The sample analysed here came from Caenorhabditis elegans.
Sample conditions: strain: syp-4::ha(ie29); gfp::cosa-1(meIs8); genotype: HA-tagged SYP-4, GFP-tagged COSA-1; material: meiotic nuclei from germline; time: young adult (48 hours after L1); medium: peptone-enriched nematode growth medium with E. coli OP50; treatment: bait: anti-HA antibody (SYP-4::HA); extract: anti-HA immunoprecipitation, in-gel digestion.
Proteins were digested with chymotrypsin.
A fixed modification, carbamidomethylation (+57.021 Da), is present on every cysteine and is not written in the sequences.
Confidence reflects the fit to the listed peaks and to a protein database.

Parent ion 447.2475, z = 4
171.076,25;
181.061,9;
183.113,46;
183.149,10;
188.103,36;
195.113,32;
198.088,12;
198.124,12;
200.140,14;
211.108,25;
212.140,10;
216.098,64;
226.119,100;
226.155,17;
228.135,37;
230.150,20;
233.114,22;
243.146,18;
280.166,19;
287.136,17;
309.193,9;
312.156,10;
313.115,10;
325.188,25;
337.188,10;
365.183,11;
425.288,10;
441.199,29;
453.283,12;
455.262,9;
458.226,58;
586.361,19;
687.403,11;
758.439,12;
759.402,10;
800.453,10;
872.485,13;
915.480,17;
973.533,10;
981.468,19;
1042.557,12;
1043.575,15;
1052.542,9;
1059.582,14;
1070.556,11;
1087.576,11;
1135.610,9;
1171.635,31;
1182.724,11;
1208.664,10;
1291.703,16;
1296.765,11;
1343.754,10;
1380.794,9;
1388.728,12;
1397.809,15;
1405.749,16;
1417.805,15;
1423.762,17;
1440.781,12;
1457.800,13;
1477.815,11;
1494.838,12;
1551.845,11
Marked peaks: 233.114 (y2 +VD) | 458.226 (y4 +PQ) | 800.453 (y7 +TIK) | 915.480 (y8 +D) | 1043.575 (y9 +K) | 1343.754 (y12 +ATK) | 1457.800 (y13 +N) | 228.135 (b2 +LN) | 1087.576 (b10) | 441.199 (y4-NH3) | 1440.781 (y13-NH3) | 211.108 (b2-NH3) | 312.156 (b3-NH3) | 1070.556 (b10-NH3) | 200.140 (a2) | 1059.582 (a10) | 287.136 (internal TNA) | 325.188 (internal PQV) | 453.283 (internal KPQV)
Candidate sequences:
- LNTNATKKDTIKPQVD: 0.99
Mods: none
Molecular formula: C76H132N22O27
Calculated monoisotopic mass: 1784.9632 Da
Mass error: -1.3 ppm
Matched intensity: 31%
Cleavages seen: 9 of 15
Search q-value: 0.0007
Species: Caenorhabditis elegans
Precursor neutral mass: 1784.961 Da
Termini: one end was not made by the enzyme